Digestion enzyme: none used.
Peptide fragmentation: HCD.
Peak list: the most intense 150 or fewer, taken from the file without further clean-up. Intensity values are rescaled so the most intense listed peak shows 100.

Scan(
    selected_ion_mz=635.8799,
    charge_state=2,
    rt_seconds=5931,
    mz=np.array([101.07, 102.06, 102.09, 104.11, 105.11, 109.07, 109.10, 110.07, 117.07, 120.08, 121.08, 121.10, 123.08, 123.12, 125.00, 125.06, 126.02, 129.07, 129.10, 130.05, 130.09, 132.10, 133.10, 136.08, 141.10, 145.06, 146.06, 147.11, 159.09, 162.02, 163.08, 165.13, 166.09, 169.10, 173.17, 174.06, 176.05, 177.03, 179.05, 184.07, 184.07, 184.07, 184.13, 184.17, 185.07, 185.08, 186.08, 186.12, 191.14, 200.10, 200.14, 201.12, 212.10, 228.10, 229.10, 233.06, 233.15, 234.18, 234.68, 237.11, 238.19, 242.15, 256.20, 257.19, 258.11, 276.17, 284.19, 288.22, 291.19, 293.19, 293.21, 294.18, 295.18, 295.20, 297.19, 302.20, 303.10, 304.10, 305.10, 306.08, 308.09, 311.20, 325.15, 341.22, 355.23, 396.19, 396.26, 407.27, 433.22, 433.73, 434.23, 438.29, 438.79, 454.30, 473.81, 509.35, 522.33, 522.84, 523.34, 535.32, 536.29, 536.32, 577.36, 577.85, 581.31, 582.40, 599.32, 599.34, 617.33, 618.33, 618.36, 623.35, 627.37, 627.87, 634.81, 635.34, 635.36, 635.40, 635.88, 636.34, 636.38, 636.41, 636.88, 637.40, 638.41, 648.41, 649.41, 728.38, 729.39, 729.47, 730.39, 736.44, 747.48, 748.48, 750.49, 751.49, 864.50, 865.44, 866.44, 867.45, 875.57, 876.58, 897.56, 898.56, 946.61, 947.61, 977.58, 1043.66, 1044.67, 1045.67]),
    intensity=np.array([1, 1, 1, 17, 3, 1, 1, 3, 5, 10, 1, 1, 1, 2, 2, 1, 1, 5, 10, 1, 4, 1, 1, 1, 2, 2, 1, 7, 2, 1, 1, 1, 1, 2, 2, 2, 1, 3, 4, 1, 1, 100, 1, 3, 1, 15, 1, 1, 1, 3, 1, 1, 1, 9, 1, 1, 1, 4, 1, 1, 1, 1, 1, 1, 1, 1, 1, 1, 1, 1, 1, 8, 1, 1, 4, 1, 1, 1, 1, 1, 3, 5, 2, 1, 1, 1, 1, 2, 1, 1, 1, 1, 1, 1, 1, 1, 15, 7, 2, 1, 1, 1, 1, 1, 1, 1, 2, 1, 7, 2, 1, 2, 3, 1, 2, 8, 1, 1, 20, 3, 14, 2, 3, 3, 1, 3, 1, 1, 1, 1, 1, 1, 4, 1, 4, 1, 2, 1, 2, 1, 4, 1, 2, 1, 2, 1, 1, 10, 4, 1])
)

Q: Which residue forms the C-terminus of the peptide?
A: Lysine, symbol K.

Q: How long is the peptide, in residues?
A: Peptide length = 11 residues.

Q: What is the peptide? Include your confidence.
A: (+42.01)-GQPAKVLQLFK
Certainty: 99%

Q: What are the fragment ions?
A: 147.11 = y1, 294.18 = y2, 407.27 = y3, 535.32 = y4, 648.41 = y5, 747.48 = y6, 875.57 = y7, 438.29 = y7++, 946.61 = y8, 473.81 = y8++, 1043.66 = y9, 522.33 = y9++, 228.10 = b2, 325.15 = b3, 396.19 = b4, 623.35 = b6, 736.44 = b7, 864.50 = b8, 977.58 = b9, 129.10 = y1-H2O, 130.09 = y1-NH3, 276.17 = y2-H2O, 577.85 = y10-NH3++, 200.10 = a2, 627.37 = p-NH3++, 635.88 = p++, 297.19 = internal-PAK, 341.22 = internal-VLQ, 355.23 = internal-LQL, 396.26 = internal-PAKV, 454.30 = internal-VLQL, 509.35 = internal-PAKVL, 637.40 = internal-PAKVLQ, 101.07 = immonium Q, 120.08 = immonium F, 121.08 = immonium F isotope, 229.10 = b2 isotope, 295.18 = y2 isotope, 438.79 = y7++ isotope, 522.84 = y9++ isotope, 523.34 = y9++ 2nd isotope, 536.32 = y4 isotope, 627.87 = p-NH3++ isotope, 636.38 = p++ isotope, 636.88 = p++ 2nd isotope, 638.41 = internal-PAKVLQ isotope, 649.41 = y5 isotope, 748.48 = y6 isotope, 876.58 = y7 isotope, 947.61 = y8 isotope, 1044.67 = y9 isotope, 1045.67 = y9 2nd isotope

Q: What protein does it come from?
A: Complex III assembly factor LYRM7 (Lyrm7, Q9DA03), residues 2 to 12.

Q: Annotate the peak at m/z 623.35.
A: It is b6 at m/z 623.35: the first 6 residues (GQPAKV), charge 1+.

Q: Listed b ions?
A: b2, b3, b4, b6, b7, b8 and b9.